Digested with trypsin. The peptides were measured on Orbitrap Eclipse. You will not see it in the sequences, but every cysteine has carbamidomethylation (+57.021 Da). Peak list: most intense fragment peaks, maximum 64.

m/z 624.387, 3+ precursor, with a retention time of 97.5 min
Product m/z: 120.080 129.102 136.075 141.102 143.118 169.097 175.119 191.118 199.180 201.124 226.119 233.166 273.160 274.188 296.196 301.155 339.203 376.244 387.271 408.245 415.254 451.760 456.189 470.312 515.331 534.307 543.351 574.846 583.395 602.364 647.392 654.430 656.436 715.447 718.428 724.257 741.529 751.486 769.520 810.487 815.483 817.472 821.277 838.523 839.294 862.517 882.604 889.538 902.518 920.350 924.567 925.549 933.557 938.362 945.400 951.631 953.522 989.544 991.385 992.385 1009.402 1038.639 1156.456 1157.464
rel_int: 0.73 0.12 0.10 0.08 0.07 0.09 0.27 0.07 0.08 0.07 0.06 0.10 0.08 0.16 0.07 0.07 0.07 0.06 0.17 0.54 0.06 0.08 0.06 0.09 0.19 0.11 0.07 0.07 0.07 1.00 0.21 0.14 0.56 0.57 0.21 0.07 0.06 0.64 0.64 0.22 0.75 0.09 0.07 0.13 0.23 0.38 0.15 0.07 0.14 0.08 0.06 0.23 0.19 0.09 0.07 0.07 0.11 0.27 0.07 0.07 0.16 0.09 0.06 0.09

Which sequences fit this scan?
KLLSTILLSSPAIM[Oxidation]LVR
Est. probability: 99%
Also possible: none found

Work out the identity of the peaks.
y7 815.483
y7-CH4SO 751.486
b7 769.520
b6 656.436
y7^2+ 408.245
y1 175.119
y9 989.544
y9-CH4SO 925.549
y6 718.428
y5 647.392
y3 387.271
y2 274.188
b8 882.604
y8 902.518
y6-CH4SO 654.430
y4 534.307
y10-CH4SO 1038.639
y4-CH4SO 470.312
y8^2+ 451.760
b5 543.351
b9-H2O 951.631
y5-CH4SO 583.395
a7 741.529
y7-CH4SO^2+ 376.244
internal-LLST 415.254

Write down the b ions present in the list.
b5, b6, b7 and b8.